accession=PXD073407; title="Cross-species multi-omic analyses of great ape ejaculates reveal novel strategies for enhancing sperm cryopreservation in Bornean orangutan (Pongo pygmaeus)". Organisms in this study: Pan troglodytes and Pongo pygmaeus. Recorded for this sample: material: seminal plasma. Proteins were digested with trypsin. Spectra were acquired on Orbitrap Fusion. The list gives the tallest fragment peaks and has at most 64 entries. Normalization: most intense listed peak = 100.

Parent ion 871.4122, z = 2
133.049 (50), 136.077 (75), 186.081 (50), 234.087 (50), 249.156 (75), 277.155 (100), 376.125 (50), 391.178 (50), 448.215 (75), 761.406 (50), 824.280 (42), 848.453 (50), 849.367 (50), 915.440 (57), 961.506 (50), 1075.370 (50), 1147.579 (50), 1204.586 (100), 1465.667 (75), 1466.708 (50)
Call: IYC[Carbamidomethyl]TGGELSSLLGEDK, 90%
PTMs: carbamidomethylation on C3; Chemical formula: C74H120N18O28S; Theoretical neutral mass: 1740.8240 Da; Precursor error: -8.1 ppm; Bond coverage: 6 of 15; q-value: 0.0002; Residues whose order the peaks leave open: I1-Y2, C3-T4, G6-E7, L8-S9, S10-G13, E14-K16
Fragment ions: {"136.077": "Imm-Y", "249.156": "a2", "277.155": "b2", "376.125": "internal C[Carbamidomethyl]TGG", "391.178": "y3", "761.406": "y7", "961.506": "y9", "1147.579": "y11", "1204.586": "y12", "1465.667": "y14"}